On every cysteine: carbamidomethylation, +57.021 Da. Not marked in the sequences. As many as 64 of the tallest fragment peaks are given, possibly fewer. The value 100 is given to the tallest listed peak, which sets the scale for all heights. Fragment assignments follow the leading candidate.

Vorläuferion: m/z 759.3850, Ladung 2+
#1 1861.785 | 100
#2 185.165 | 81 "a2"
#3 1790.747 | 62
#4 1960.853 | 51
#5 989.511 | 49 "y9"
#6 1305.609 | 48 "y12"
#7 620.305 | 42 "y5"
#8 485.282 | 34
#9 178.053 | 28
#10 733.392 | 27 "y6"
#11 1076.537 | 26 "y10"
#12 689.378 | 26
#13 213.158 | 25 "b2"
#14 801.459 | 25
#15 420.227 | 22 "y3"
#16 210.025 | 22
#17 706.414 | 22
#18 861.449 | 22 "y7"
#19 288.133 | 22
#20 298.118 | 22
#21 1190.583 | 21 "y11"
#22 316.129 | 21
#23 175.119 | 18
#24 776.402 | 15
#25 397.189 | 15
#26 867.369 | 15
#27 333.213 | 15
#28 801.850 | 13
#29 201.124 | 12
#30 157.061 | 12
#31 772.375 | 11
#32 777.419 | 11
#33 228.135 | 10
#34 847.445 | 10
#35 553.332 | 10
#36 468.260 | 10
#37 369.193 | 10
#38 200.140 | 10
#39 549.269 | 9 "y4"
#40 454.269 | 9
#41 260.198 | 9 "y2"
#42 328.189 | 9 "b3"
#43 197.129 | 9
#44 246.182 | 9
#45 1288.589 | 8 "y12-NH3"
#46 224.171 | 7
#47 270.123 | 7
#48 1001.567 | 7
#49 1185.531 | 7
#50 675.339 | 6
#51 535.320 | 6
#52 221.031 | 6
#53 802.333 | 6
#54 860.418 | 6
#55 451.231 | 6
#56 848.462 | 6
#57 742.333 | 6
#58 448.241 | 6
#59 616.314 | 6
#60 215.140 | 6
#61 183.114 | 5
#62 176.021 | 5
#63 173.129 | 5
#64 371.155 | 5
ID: VIDNSGAQLAECIK
ID confidence: confident, 99%
Other candidates: -
Elemental formula: C63H108N18O23S; Theoretical neutral mass: 1516.7555 Da; Mass error: -0.1 ppm; Bonds covered: 10 of 13; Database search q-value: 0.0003; Protein: Large ribosomal subunit protein uL14m (MRPL38, P35996); Position in protein: 10-23; Species: Saccharomyces cerevisiae; Measured neutral mass: 1516.755 Da; Order not fixed by the main ion series: V1-I2, G6-A7, I13-K14

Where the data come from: The study's record names Chlamydomonas reinhardtii and Saccharomyces cerevisiae. The sample: material: cell lysate; medium: full medium with 2% glucose; extract: GFP-Trap co-immunoprecipitation, on-bead tryptic digest. The protease used was trypsin. The experiment used Q Exactive HF as its mass spectrometer. The software merged each recognised isotope cluster into one peak at charge 1.